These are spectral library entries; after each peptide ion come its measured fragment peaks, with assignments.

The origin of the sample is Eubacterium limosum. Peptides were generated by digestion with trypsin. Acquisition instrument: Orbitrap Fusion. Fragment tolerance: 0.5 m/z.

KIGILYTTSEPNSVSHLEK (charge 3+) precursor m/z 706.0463
497.09	29	?
505.98	100	y(9)++
506.78	14	?
536.04	10	?
613.40	26	y(5)
614.36	12	y(5) M+1
636.23	9	?
654.59	11	?
664.42	8	y(12)++
671.29	69	?
672.13	14	?
679.79	9	?
685.91	12	?
688.35	20	?
689.24	11	?
694.49	25	?
695.15	9	?
697.22	12	?
698.00	10	?
700.35	22	parent-H2O+++
797.18	17	?
799.44	16	y(7)
853.22	19	y(15)++
854.06	11	?
864.59	8	b(16)++
913.45	12	y(8)
921.21	9	b(17)++
938.32	51	y(17)++
939.16	24	?
977.30	10	?
985.91	21	?
986.75	15	?
994.84	75	y(18)++
995.69	29	?
1010.62	58	y(9)
1011.56	45	y(9) M+1
1012.58	14	?
1106.67	41	b(10)
1107.69	38	?
1108.68	12	?
Est. probability: 99%